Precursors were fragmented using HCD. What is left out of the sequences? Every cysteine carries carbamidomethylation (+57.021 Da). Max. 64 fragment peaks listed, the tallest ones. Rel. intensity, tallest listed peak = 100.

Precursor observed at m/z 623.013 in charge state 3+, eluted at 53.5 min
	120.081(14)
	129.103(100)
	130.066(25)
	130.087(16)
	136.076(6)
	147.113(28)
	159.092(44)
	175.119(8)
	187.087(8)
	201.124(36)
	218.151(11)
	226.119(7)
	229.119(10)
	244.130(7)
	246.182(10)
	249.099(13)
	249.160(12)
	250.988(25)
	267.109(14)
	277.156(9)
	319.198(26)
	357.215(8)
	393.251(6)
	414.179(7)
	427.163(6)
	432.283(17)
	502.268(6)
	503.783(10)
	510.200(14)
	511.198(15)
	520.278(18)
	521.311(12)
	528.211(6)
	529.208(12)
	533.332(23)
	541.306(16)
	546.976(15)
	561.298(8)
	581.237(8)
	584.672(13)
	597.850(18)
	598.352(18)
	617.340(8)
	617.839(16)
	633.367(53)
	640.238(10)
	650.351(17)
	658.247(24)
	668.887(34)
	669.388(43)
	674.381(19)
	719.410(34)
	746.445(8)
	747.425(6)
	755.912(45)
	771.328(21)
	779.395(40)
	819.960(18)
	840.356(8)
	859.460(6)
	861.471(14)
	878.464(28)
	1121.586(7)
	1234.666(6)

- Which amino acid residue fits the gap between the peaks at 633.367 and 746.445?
  Delta = 113.078; match: leucine or isoleucine (L/I) (residue mass 113.084).

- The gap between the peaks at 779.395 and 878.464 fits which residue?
  For a gap of 99.069, the match is valine (V), with residue mass 99.068.

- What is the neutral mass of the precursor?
  It is 1866.017 Da, since (m/z − 1.00728) × 3 gives that value.

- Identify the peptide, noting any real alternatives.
  LN[+0.9840]KYILDKVEEGAFVK
Estimated confidence: 99%
Runners-up: none close

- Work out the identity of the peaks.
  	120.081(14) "Imm-F"
	129.103(100) "y1-H2O+"
	130.066(25) "?"
	130.087(16) "y1-NH3+"
	136.076(6) "Imm-Y"
	147.113(28) "y1+"
	159.092(44) "?"
	175.119(8) "?"
	187.087(8) "?"
	201.124(36) "a2+"
	218.151(11) "?"
	226.119(7) "?"
	229.119(10) "b2+"
	244.130(7) "internal N[+0.9840]K"
	246.182(10) "y2+"
	249.099(13) "?"
	249.160(12) "internal YI-CO"
	250.988(25) "?"
	267.109(14) "?"
	277.156(9) "internal YI"
	319.198(26) "?"
	357.215(8) "b3+"
	393.251(6) "y3+"
	414.179(7) "?"
	427.163(6) "?"
	432.283(17) "?"
	502.268(6) "b4-H2O+"
	503.783(10) "y9++"
	510.200(14) "?"
	511.198(15) "?"
	520.278(18) "b4+"
	521.311(12) "y5+"
	528.211(6) "?"
	529.208(12) "?"
	533.332(23) "?"
	541.306(16) "?"
	546.976(15) "y14+++"
	561.298(8) "y10++"
	581.237(8) "?"
	584.672(13) "?"
	597.850(18) "?"
	598.352(18) "?"
	617.340(8) "precursor-NH3+++"
	617.839(16) "y11++"
	633.367(53) "b5+"
	640.238(10) "?"
	650.351(17) "y6+"
	658.247(24) "?"
	668.887(34) "?"
	669.388(43) "?"
	674.381(19) "y12++"
	719.410(34) "?"
	746.445(8) "b6+"
	747.425(6) "?"
	755.912(45) "y13++"
	771.328(21) "?"
	779.395(40) "y7+"
	819.960(18) "y14++"
	840.356(8) "?"
	859.460(6) "?"
	861.471(14) "b7+"
	878.464(28) "y8+"
	1121.586(7) "y10+"
	1234.666(6) "y11+"